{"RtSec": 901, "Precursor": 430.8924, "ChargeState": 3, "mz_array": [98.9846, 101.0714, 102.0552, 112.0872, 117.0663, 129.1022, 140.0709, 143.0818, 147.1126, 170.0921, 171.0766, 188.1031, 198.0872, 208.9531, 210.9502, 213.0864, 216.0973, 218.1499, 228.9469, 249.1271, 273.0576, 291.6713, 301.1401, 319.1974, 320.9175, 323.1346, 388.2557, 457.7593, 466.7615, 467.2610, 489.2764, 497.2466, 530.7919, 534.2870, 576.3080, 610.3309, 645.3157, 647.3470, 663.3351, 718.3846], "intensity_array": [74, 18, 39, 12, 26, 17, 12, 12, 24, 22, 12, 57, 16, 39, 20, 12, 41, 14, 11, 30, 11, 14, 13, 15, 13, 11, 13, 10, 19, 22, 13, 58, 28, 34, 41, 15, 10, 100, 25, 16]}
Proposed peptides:
  ETQRIESQTAK (99%)
Modified residues: none; Chemical formula: C52H91N17O21; Theoretical neutral mass: 1289.6575 Da; Bonds covered: 7 of 10; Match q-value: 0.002; Protein match: Ankyrin-2 (Ank2, Q8C8R3); Protein positions: 2006-2016; Taxon: Mus musculus
Labelled peaks: 497.2466: b4-H2O, 102.0552: a1, 534.2870: y5, 249.1271: b4-H2O²⁺, 530.7919: y9²⁺, 663.3351: y6, 147.1126: y1, 467.2610: y8²⁺ iso1, 466.7615: y8²⁺, 101.0714: Q immonium, 129.1022: y1-H2O, 610.3309: b5-H2O, 319.1974: y3, 218.1499: y2, 112.0872: R-NH3 immonium, 213.0864: b2-H2O, 645.3157: y6-H2O, 457.7593: y8-H2O²⁺

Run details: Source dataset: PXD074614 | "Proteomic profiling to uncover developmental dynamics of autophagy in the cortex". organism=Mus musculus. Proteolysis was carried out with trypsin. Instrument used: Q Exactive.